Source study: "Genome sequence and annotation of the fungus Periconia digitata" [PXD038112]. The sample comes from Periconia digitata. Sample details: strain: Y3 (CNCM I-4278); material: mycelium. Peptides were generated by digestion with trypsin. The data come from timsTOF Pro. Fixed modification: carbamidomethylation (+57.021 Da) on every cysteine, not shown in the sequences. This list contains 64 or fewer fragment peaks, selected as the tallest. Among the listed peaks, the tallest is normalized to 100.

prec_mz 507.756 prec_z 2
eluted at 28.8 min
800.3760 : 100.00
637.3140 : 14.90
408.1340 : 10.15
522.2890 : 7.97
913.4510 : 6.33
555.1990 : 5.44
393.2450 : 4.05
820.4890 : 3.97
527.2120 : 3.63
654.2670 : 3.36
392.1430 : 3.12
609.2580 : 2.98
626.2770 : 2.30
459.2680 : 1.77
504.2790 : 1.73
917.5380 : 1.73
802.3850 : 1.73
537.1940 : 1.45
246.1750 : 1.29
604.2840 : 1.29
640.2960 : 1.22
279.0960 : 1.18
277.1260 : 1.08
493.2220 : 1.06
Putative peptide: TLYDEFVK 0.99
Elemental formula: C48H71N9O15
Bond coverage: 6 of 7
Taxon: Periconia digitata
What each peak is:
800.3760 : 100.00 (y6+)
637.3140 : 14.90 (y5+)
408.1340 : 10.15 (YDE internal)
522.2890 : 7.97 (y4+)
913.4510 : 6.33 (y7+)
555.1990 : 5.44 (YDEF internal)
393.2450 : 4.05 (y3+)
820.4890 : 3.97 (?)
527.2120 : 3.63 (?)
654.2670 : 3.36 (?)
392.1430 : 3.12 (DEF internal)
609.2580 : 2.98 (?)
626.2770 : 2.30 (?)
459.2680 : 1.77 (?)
504.2790 : 1.73 (y4-H2O+)
917.5380 : 1.73 (?)
802.3850 : 1.73 (?)
537.1940 : 1.45 (?)
246.1750 : 1.29 (y2+)
604.2840 : 1.29 (?)
640.2960 : 1.22 (?)
279.0960 : 1.18 (YD internal)
277.1260 : 1.08 (?)
493.2220 : 1.06 (b4+)